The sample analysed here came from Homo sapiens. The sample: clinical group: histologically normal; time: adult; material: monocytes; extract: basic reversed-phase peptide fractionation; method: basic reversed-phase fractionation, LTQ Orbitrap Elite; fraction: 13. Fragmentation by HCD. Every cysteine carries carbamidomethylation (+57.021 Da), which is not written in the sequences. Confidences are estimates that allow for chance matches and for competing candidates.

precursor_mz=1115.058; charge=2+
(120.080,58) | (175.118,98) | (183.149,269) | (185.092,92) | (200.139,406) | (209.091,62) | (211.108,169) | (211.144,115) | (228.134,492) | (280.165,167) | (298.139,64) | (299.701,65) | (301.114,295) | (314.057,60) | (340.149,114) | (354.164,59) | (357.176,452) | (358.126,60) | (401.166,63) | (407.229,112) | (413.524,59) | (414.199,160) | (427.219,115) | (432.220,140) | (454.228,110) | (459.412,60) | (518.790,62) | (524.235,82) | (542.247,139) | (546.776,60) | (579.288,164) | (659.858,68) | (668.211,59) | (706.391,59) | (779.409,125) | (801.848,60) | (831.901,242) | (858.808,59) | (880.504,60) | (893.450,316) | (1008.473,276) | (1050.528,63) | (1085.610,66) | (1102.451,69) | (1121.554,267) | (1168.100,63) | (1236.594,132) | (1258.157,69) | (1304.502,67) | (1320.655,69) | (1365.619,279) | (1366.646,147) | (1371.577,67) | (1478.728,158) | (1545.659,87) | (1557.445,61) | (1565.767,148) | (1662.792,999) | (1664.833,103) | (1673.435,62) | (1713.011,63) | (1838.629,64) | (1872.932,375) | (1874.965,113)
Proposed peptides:
1) NLEPLPSLEDLDNTVFGAER (99%)
Modifications: none
Molecular formula: C97H153N25O35
Calculated monoisotopic mass: 2228.0961 Da
Bonds covered: 15 of 19
Protein's organism: Homo sapiens
Stretches of unproven order: N1-L2, T14-V15, G17-E19
Fragment ions:
120.080  immonium F
175.118  y1
183.149  int PL-CO
185.092  int PS
200.139  a2
211.108  b2-NH3
211.144  int PL
228.134  b2
340.149  b3-NH3
357.176  b3
427.219  int PSLE
432.220  y4
454.228  b4
542.247  int PSLED
579.288  y5
779.409  y7
831.901  y15++
893.450  y8
1008.473  y9
1121.554  y10
1236.594  y11
1365.619  y12
1478.728  y13
1565.767  y14
1662.792  y15
1872.932  y17